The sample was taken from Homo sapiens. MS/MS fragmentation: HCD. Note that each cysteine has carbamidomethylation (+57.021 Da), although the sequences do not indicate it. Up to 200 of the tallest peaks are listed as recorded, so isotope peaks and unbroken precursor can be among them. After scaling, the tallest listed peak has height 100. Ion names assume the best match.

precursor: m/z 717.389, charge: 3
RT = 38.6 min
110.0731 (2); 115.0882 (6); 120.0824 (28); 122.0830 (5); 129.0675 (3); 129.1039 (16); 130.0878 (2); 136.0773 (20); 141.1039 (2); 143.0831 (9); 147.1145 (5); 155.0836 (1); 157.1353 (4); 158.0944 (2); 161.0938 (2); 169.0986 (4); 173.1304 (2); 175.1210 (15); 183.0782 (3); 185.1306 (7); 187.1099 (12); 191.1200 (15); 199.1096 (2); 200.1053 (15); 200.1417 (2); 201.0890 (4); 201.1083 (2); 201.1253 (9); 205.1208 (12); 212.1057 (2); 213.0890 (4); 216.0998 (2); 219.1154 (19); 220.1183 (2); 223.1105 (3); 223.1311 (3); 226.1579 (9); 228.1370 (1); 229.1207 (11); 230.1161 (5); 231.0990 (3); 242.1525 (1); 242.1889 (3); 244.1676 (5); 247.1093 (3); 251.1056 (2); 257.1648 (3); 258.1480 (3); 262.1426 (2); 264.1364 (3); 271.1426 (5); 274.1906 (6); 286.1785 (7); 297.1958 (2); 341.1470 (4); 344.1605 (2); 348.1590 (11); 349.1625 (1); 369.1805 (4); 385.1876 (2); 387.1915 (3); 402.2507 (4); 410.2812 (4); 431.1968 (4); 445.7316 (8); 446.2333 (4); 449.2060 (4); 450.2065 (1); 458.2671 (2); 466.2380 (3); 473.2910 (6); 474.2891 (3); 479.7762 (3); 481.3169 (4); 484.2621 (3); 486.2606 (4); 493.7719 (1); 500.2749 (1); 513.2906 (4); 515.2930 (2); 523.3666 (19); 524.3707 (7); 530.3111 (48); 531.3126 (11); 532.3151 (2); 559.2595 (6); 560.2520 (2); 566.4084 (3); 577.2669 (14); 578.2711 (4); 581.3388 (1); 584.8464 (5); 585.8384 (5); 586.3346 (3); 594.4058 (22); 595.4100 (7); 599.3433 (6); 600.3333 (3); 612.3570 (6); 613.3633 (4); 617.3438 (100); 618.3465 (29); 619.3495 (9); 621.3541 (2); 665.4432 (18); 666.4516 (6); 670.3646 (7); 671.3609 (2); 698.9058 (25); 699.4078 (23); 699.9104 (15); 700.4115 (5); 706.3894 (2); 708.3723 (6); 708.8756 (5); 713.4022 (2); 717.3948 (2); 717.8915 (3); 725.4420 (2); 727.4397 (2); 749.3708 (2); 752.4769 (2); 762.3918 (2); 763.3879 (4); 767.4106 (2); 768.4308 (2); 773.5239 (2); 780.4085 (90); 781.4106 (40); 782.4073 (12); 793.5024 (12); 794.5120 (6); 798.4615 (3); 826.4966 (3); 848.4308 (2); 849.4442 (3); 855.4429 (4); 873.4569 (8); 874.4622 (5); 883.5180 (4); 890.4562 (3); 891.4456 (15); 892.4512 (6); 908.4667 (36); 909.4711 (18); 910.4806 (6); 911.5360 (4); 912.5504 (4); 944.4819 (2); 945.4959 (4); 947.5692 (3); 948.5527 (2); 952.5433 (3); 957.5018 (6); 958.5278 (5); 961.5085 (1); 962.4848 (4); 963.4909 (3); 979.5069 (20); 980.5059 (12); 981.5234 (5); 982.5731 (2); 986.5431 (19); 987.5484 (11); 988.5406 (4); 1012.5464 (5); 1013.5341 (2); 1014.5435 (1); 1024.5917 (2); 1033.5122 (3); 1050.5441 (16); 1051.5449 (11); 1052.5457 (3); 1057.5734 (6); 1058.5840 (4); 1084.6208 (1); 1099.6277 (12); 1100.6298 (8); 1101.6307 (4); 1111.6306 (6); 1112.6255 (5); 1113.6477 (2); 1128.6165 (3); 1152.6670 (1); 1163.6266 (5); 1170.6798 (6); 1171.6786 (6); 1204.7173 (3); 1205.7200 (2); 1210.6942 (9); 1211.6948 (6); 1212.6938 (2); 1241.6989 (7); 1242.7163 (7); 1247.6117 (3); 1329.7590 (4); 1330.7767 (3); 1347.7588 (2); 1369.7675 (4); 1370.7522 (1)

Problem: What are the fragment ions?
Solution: internal AA-CO (115.0882); Imm-F (120.0824); internal GA (129.0675); Imm-Y (136.0773); internal AA (143.0831); internal AL-CO (157.1353); y1-NH3 (158.0944); y1 (175.1210); internal AL (185.1306); internal AF-CO (191.1200); internal AQ (200.1053); internal KA (200.1417); internal AQ isotope (201.1083); internal SGA (216.0998); internal AF (219.1154); internal AF isotope (220.1183); internal YS-CO (223.1105); internal QV (228.1370); b3++ (229.1207); internal YS (251.1056); y2-NH3 (257.1648); internal AAQ (271.1426); y2 (274.1906); internal SGAQ (344.1605); y3 (402.2507); y8-H2O++ (445.7316); y8-H2O++ isotope (446.2333); internal AQYS (450.2065); y4 (473.2910); y5 (530.3111); y5 isotope (531.3126); y5 2nd isotope (532.3151); y6 (617.3438); y6 isotope (618.3465); y6 2nd isotope (619.3495); y7-H2O (762.3918); y7-NH3 (763.3879); y7 (780.4085); y7 isotope (781.4106); y7 2nd isotope (782.4073); y8-H2O (890.4562); y8-NH3 (891.4456); y8-NH3 isotope (892.4512); y8 (908.4667); y8 isotope (909.4711); y8 2nd isotope (910.4806); y9-NH3 (962.4848); y9-NH3 isotope (963.4909); y9 (979.5069); y9 isotope (980.5059); y10-NH3 (1033.5122); y10 (1050.5441); y10 isotope (1051.5449); y10 2nd isotope (1052.5457); y11 (1163.6266); b10 (1171.6786); y13 (1347.7588)

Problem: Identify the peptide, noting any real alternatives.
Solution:
- NWRAFKALIAAQYSGAQVR 90%

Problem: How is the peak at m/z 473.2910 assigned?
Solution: mz=473.2910; ion=y4; description=the last 4 residues (AQVR), charge 1+

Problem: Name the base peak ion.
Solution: The ion y6 gives the peak at m/z 617.3438; it corresponds to the last 6 residues (SGAQVR), charge 1+.